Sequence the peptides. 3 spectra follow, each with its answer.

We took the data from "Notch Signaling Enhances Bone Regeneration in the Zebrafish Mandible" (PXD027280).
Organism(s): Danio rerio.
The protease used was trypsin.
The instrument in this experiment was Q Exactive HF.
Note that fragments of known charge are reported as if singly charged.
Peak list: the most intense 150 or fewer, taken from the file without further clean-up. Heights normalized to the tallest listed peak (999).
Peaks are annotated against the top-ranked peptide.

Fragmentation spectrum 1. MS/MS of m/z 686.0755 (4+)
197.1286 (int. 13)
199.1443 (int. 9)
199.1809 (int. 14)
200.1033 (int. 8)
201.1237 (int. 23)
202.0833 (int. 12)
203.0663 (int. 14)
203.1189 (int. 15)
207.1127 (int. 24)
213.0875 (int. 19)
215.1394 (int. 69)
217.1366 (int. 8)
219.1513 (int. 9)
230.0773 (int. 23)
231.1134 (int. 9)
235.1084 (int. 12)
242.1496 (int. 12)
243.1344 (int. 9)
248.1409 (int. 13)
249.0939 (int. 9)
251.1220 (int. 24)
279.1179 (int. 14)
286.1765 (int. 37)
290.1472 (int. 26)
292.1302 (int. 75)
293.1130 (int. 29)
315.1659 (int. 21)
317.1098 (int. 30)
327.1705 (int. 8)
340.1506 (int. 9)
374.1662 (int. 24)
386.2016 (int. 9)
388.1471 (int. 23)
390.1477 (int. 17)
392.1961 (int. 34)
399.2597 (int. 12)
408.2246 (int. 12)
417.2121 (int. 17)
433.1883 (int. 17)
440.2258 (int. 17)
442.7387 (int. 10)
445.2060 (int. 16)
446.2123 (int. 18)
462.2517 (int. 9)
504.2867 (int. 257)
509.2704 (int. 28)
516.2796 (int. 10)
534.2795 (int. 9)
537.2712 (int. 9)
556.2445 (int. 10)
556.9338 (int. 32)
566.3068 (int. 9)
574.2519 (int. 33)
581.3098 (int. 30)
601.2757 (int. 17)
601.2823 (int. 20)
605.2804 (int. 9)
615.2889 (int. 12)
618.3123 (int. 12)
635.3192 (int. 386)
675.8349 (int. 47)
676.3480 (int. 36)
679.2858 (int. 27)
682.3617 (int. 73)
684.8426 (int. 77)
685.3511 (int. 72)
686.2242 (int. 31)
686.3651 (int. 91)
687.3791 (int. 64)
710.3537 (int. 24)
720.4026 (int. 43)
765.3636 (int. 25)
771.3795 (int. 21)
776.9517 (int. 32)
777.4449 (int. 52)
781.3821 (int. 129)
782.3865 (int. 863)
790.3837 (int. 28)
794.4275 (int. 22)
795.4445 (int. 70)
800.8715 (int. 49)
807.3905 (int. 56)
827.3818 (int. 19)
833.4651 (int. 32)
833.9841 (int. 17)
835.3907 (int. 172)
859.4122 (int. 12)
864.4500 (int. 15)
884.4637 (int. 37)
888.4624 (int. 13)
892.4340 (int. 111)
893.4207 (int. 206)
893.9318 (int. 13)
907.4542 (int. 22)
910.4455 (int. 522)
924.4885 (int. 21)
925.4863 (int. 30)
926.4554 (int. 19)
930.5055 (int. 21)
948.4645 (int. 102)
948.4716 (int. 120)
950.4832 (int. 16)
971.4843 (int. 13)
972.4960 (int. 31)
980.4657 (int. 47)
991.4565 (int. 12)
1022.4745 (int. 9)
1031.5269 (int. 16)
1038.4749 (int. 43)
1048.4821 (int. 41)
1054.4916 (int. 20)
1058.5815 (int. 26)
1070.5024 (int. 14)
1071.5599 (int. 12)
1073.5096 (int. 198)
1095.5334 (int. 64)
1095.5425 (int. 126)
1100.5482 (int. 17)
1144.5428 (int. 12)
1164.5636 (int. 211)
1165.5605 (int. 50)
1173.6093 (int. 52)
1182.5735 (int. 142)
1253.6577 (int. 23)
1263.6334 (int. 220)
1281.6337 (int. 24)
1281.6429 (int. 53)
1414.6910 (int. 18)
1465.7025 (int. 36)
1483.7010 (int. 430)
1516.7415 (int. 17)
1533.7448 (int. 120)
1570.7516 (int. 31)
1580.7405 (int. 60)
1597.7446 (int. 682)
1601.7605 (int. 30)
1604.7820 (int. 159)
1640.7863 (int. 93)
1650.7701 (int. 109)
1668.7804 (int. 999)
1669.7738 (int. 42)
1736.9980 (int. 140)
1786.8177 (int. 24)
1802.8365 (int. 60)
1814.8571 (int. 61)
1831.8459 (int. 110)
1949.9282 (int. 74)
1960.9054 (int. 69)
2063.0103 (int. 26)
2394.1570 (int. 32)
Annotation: 290.15 y2 +DR | 635.32 y5 +MLT | 782.39 y6 +F | 910.45 y7 +Q | 1073.51 y8 +Y | 1144.54 y9 +A | 433.19 b3 +RM[Oxidation]E | 601.28 b5 +AP | 835.39 b7 +PH | 948.47 b8 +I | 1095.54 b9 +F | 1182.57 b10 +S | 1281.64 b11 +V | 1483.70 b13 +SD | 1597.74 b14 +N | 1668.78 b15 +A | 556.93 b15(3+) | 1831.85 b16 +Y | 374.17 y3-NH3 | 765.36 y6-NH3 | 892.43 y7-H2O | 893.42 y7-NH3 | 440.23 b4-CH4SO | 1164.56 b10-H2O | 1263.63 b11-H2O | 675.83 b12-H2O(2+) | 1465.70 b13-H2O | 1533.74 b14-CH4SO | 1604.78 b15-CH4SO | 1650.77 b15-H2O | 807.39 a7 | 1640.79 a15 | 197.13 int(LT-H2O) | 202.08 int(DN-CO) | 203.07 int(SD) | 207.11 int(FS-CO) | 215.14 int(LT) | 230.08 int(DN) | 235.11 int(FS) | 251.12 int(FM-CO) | 279.12 int(FM) | 292.13 int(YQ) | 317.11 int(SDN) | 388.15 int(SDNA) | 1165.56 b10-H2O iso1 | 1669.77 b15 iso1
Hits: {"RM[Oxidation]EAPPHIFSVSDNAYQFMLTDR": 0.99}

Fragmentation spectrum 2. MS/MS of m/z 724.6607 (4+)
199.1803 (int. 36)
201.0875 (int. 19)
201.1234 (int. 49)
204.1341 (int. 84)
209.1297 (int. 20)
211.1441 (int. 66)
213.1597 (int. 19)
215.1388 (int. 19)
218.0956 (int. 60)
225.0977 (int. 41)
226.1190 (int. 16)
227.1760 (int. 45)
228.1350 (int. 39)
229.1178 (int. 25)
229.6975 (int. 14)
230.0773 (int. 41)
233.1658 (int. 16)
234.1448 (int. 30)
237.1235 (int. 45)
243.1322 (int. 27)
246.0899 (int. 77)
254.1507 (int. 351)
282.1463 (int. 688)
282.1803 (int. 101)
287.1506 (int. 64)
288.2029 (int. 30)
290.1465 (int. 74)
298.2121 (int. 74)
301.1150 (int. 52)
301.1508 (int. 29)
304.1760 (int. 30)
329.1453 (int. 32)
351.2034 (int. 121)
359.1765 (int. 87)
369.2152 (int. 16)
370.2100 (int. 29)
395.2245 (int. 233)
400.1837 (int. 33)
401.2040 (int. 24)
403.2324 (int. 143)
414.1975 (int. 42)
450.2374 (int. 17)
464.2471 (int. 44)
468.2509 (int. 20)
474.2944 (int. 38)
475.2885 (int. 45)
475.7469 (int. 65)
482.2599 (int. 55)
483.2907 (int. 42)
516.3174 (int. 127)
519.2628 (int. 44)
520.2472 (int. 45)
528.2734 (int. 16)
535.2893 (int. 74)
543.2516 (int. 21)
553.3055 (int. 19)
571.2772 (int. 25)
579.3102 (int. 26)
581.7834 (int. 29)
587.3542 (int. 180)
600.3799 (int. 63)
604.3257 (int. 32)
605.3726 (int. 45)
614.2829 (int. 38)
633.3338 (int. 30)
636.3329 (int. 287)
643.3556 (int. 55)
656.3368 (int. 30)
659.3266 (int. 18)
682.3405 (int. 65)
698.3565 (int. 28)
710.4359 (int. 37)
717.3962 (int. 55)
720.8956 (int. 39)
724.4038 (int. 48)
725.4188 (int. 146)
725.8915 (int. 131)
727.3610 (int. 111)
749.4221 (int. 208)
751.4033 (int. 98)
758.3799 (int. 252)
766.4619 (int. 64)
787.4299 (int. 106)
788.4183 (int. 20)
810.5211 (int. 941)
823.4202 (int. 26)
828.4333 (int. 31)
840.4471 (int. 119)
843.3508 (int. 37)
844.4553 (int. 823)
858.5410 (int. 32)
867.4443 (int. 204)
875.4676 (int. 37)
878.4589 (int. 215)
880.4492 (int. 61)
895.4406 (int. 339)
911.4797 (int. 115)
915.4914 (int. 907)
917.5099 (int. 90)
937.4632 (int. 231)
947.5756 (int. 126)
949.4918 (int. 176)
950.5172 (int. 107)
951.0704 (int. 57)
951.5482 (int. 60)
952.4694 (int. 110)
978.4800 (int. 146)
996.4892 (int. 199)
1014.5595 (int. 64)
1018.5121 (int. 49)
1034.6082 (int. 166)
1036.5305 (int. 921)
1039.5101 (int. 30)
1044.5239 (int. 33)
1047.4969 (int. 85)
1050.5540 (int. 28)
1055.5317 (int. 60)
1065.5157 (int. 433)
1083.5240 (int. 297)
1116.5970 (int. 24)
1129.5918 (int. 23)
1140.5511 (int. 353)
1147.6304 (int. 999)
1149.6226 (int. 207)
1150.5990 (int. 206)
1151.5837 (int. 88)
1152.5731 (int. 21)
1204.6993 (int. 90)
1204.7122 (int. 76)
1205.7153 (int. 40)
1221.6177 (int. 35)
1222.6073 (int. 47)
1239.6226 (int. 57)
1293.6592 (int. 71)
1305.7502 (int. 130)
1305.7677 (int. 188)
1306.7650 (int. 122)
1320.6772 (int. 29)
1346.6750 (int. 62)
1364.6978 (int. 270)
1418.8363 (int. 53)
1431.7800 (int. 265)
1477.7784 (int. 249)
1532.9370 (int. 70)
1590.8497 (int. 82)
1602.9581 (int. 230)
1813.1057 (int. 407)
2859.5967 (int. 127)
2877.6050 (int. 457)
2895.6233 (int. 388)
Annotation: 288.20 y2 +IR | 600.38 y5 +AQL | 810.52 y7 +PL | 947.58 y8 +H | 474.29 y8(2+) | 1034.61 y9 +S | 1204.71 y11 +GL | 1305.77 y12 +T | 1418.84 y13 +I | 766.46 y14(2+) +L | 1602.96 y15 +A | 858.54 y16(2+) +L | 1813.11 y17 +P | 304.18 b2 +FR | 643.36 b5 +PIE | 758.38 b6 +D | 895.44 b7 +H | 996.49 b8 +T | 1083.52 b9 +S | 1293.66 b11 +PL | 1364.70 b12 +A | 1477.78 b13 +L | 1590.85 b14 +I | 287.15 b2-NH3 | 978.48 b8-H2O | 1065.52 b9-H2O | 581.78 b10-H2O(2+) | 1346.68 b12-H2O | 787.43 b14-NH3(2+) | 867.44 a7 | 1055.53 a9 | 2895.62 prec | 282.18 int(PLA) | 298.21 int(LAL) | 369.22 int(SPLA) | 1205.72 y11 iso1 | 1306.77 y12 iso1
Hits: {"FRPIEDHTSPLALITGLSHPLAQLIR": 0.99}

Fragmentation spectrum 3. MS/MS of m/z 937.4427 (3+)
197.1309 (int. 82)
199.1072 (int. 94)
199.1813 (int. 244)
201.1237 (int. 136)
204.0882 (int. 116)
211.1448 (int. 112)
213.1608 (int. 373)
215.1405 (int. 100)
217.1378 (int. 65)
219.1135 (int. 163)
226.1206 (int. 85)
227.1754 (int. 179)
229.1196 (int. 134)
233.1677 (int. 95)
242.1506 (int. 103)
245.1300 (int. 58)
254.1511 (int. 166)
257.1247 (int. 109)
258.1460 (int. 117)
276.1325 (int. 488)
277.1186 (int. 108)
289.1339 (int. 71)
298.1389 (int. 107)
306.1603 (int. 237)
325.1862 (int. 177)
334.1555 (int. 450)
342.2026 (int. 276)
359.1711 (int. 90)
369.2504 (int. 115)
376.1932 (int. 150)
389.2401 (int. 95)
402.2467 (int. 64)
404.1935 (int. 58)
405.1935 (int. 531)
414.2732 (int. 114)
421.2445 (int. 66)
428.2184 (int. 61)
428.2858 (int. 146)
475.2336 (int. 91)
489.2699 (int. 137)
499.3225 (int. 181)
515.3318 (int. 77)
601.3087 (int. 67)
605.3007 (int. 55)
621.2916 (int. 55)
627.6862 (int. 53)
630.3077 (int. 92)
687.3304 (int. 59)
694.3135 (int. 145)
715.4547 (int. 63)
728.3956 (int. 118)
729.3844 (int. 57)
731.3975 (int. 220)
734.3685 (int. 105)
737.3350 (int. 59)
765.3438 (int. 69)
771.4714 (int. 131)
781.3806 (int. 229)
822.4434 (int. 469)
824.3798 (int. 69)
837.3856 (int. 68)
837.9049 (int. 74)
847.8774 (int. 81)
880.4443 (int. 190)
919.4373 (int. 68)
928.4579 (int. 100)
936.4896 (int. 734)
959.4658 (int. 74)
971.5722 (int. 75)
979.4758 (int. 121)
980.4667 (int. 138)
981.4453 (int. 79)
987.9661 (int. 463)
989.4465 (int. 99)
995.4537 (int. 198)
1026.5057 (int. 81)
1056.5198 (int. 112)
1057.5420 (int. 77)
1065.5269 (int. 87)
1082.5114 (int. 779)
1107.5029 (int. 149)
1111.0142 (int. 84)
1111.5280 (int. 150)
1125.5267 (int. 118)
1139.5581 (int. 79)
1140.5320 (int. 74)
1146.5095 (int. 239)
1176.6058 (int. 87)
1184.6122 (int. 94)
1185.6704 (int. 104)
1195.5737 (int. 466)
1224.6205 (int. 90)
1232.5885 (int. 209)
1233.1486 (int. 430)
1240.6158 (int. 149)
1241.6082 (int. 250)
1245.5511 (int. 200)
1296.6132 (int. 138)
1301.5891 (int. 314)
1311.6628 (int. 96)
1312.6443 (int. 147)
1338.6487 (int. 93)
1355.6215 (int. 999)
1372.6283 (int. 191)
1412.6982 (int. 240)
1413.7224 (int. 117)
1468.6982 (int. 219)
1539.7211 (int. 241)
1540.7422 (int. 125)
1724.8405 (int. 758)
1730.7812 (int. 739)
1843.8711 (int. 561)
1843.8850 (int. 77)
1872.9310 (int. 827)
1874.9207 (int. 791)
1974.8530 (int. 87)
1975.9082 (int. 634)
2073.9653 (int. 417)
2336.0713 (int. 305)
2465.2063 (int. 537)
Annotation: 389.24 y3 +IEK | 731.40 y7 | 1107.50 y10 +C[Carbamidomethyl]ES | 1301.59 y12 +GH | 1372.63 y13 +A | 837.39 y16(2+) +GML | 1730.78 y17 +G | 1843.87 y18 +L | 987.97 y19(2+) +M | 2073.97 y20 +V | 1111.01 y21(2+) +F | 2336.07 y22 +D | 1232.59 y24(2+) +GA | 1296.61 y26(2+) +GA | 219.11 b2 +AF | 276.13 b3 +G | 404.19 b5 +AG | 475.23 b6 +A | 737.34 b8 +DF | 258.15 y2-H2O | 1355.62 y13-NH3 | 1468.70 y14-NH3 | 1974.85 b20-H2O | 242.15 int(LAG) | 257.12 int(GAGA) | 342.20 int(EVI)
Hits: {"AFGAGADFVMLGGMLAGHC[Carbamidomethyl]ESGGEVIEK": 0.90}